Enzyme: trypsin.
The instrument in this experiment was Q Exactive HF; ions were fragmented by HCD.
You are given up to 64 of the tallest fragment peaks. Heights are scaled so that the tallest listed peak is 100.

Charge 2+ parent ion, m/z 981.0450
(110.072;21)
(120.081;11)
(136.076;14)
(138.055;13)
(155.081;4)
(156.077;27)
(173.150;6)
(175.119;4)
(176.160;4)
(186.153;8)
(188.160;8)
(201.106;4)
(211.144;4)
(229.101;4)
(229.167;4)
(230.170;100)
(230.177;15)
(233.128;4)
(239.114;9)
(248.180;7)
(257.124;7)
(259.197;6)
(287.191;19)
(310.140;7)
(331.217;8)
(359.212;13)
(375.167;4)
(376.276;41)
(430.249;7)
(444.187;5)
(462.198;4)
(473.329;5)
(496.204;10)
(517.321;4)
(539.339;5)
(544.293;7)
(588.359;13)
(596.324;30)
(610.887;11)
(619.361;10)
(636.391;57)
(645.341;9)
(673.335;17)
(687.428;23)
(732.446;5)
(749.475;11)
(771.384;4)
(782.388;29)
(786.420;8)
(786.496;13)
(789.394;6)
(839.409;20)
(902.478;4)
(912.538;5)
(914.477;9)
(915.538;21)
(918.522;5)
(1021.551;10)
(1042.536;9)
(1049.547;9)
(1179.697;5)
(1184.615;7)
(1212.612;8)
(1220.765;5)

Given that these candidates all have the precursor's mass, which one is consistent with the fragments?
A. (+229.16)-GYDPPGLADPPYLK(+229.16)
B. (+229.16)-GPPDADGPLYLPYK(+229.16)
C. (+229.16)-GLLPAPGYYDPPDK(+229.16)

B, which is (+229.16)-GPPDADGPLYLPYK(+229.16). b and y ions matched to peaks: 4 for A, 12 for B and 3 for C.

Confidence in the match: 0.99
Fragment matches: 230.170: intact tag | 636.391: y3 | 376.276: y1 | 596.324: b4 | 782.388: b6 | 839.409: b7 | 287.191: b1 | 136.076: imm. Y | 749.475: y4 | 1021.551: a9 | 619.361: y3-NH3 | 496.204: internal-PPDAD | 1049.547: b9 | 1212.612: b10 | 1184.615: a10 | 310.140: internal-PPD | 259.197: a1 | 539.339: y2 | 912.538: y5 | 732.446: y4-NH3 | 1179.697: y8
Probable co-eluting peptide: (+229.16)-EANELQQWINEK(+229.16), charge 2, m/z 980.53; its peaks: 430.249: b2 | 544.293: b3 | 673.335: b4 | 786.420: b5 | 914.477: b6 | 918.522: y5 | 1042.536: b7